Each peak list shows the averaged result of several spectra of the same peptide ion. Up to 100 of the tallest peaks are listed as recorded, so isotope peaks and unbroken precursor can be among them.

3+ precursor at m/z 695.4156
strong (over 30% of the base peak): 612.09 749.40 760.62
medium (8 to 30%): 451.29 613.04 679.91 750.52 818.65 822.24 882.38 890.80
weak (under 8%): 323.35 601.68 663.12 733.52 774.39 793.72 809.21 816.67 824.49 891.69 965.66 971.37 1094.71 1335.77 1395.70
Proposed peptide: [iTRAQ8plex]-IRDLYEQLIANK[iTRAQ8plex]
Estimated probability: 0.99
Mods: an iTRAQ 8-plex tag on the N-terminus and an iTRAQ 8-plex tag on K12; Share of listed intensity explained: 62%; Species: Arabidopsis thaliana; Order not fixed by the main ion series: I1-D3, L4-Y5, I9-A10
Peaks accounted for:
451.29: y1 +K[iTRAQ8plex]
749.40: y4 +IAN
1395.70: y9
965.66: b5
1094.71: b6 +E
612.09: b7++ +Q
1335.77: b8 +L
760.62: b10++ +IA
750.52: y4 iso1

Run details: Species: Arabidopsis thaliana. Peptides were fragmented with CID. The fragment scans are low resolution (about ±0.5 m/z).